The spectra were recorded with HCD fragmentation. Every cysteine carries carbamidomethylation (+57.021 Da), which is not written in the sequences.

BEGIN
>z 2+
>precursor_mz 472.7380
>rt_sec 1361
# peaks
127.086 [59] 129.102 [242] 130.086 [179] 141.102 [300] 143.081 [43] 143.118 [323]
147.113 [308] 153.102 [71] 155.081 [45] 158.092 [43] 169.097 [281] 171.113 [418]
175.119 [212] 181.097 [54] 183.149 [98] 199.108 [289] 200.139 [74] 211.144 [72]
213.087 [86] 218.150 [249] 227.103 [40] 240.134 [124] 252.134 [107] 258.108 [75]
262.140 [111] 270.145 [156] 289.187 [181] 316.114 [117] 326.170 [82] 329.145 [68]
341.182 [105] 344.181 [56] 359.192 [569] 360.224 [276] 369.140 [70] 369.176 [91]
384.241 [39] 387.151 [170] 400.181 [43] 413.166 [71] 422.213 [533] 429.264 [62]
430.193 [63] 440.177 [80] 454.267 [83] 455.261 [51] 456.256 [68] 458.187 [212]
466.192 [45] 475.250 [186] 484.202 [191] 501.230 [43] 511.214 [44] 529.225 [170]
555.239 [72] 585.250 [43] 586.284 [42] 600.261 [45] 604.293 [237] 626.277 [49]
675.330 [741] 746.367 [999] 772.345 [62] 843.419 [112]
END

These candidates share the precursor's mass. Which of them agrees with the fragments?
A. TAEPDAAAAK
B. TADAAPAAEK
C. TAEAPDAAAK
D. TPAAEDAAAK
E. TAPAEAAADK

D. Matches (b and y ions) = 7 for A, 4 for B, 8 for C, 14 for D and 9 for E.

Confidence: 99%
Fragment matches:
y(1)-H2O: 129.102
y(1)-NH3: 130.086
int(PA-CO): 141.102
int(AA): 143.081
y(1): 147.113
int(PA): 169.097
a(2): 171.113
b(2)-H2O: 181.097
b(2): 199.108
y(2)-H2O: 200.139
y(2): 218.150
int(PAA): 240.134
b(3)-H2O: 252.134
int(DAA): 258.108
b(3): 270.145
y(3): 289.187
int(AED): 316.114
int(DAAA): 329.145
b(4): 341.182
y(4): 360.224
int(PAAE): 369.176
int(AAED): 387.151
y(9)^2: 422.213
y(5): 475.250
int(PAAED): 484.202
int(PAAEDA): 555.239
b(6): 585.250
y(6)-H2O: 586.284
y(6): 604.293
y(7): 675.330
y(8): 746.367
y(9): 843.419